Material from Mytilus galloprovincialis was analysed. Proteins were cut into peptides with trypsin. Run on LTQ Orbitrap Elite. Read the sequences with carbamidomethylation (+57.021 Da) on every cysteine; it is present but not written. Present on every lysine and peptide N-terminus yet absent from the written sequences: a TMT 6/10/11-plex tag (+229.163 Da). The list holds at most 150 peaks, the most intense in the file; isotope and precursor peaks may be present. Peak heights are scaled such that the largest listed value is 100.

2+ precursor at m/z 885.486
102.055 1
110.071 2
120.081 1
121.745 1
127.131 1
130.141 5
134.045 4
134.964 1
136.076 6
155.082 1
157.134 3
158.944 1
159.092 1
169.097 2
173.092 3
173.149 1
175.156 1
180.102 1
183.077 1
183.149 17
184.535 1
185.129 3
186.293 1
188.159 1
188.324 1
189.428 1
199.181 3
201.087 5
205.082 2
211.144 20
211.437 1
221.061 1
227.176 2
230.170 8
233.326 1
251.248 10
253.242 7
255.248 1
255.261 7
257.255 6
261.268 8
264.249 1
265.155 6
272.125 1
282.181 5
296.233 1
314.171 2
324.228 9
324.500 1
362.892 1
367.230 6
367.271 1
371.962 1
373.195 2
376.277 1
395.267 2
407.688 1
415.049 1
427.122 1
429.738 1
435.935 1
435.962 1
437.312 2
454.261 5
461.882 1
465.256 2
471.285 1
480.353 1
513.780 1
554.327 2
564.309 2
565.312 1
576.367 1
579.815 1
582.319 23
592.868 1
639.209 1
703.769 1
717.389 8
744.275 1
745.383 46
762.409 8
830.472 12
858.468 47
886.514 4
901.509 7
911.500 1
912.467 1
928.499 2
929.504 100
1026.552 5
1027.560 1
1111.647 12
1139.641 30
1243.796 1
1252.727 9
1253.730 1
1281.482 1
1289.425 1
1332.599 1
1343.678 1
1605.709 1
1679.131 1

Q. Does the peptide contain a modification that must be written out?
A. Nope.

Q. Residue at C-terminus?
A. Aspartate [D].

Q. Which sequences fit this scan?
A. HSQYLAPLIIAEAD
Estimated probability: 0.99

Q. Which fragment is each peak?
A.
134.045: y1
205.082: y2
367.230: b1
454.261: b2
582.319: b3
745.383: b4
858.468: b5
929.504: b6
1026.552: b7
513.780: b7 2+
1139.641: b8
1252.727: b9
564.309: b3-H2O
911.500: b6-H2O
554.327: a3
717.389: a4
830.472: a5
901.509: a6
1111.647: a8
157.134: int. LA-CO
169.097: int. AP
173.092: int. AE-CO
183.077: int. AE-H2O
183.149: int. PL-CO
185.129: int. LA
199.181: int. LI-CO
201.087: int. AE
211.144: int. PL
227.176: int. LI
272.125: int. AEA
282.181: int. LAP
314.171: int. IAE
324.228: int. PLI
395.267: int. LAPL
437.312: int. PLII
102.055: imm. E
110.071: imm. H
136.076: imm. Y
230.170: whole tag
127.131: reporter ion
130.141: reporter ion
565.312: b3-H2O M+1
1027.560: b7 M+1
1253.730: b9 M+1

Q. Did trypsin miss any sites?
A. There are none.

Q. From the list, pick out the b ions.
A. b1, b2, b3, b4, b5, b6, b7, b8 and b9.

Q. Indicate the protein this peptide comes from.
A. Outer dense fiber protein 3 (MGAL_10B080979, A0A8B6DGA0), residues 239 to 252.

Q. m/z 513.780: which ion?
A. m/z 513.780 corresponds to b7 2+, i.e. the first 7 residues (HSQYLAP), charge 2+.